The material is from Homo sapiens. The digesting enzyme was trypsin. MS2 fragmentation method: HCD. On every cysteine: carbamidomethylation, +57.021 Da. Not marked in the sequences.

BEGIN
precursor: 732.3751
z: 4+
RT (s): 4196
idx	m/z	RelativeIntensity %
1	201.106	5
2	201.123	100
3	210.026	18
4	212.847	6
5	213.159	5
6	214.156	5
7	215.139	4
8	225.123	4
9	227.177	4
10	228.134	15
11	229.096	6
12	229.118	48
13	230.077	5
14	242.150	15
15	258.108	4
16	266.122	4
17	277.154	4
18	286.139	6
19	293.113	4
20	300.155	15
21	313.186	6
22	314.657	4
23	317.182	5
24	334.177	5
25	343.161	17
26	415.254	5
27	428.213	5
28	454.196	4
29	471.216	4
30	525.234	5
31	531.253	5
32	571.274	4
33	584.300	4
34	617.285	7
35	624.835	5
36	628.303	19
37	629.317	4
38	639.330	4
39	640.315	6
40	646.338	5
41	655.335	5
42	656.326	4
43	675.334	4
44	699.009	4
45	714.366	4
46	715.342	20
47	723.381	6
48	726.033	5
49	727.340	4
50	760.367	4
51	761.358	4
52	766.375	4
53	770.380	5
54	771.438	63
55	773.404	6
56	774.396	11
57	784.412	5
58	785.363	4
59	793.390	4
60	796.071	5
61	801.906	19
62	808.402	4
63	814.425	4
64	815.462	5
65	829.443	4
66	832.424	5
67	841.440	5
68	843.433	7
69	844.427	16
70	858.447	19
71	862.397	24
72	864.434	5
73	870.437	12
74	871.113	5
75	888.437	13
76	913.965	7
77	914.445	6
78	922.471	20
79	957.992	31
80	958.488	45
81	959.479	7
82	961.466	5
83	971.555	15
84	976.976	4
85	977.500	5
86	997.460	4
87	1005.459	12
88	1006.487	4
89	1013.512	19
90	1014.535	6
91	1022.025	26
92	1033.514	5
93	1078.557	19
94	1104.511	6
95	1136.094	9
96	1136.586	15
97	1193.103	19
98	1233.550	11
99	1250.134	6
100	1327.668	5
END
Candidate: DLAQINDLQAQLEEANKEKQELQEK at M+1 (0.90)
Taxon: Homo sapiens
Observed mass: 2925.471 Da (M+1 peak)
Residues the ladder does not order: D1-L2, E13-K19, E21-L22, Q23-K25
Peak annotations: y5 (646.338), y6 (774.396), y13(2+) (801.906), y14(2+) (858.447), y15(2+) (922.471), y16(2+) (957.992), y17(2+) (1022.025), y18(2+) (1078.557), y19(2+) (1136.094), y20(2+) (1193.103), b2 (229.118), b3 (300.155), b4 (428.213), b6 (655.335), b7 (770.380), b22(3+) (841.440), y5-17 (629.317), y8-18 (1013.512), y11-17 (1327.668), y13-17(2+) (793.390), y15-17(2+) (913.965), a2 (201.123), internal LAQ (313.186), internal IND (343.161), internal QIND (471.216), y16(2+) iso1 (958.488), y19(2+) iso1 (1136.586)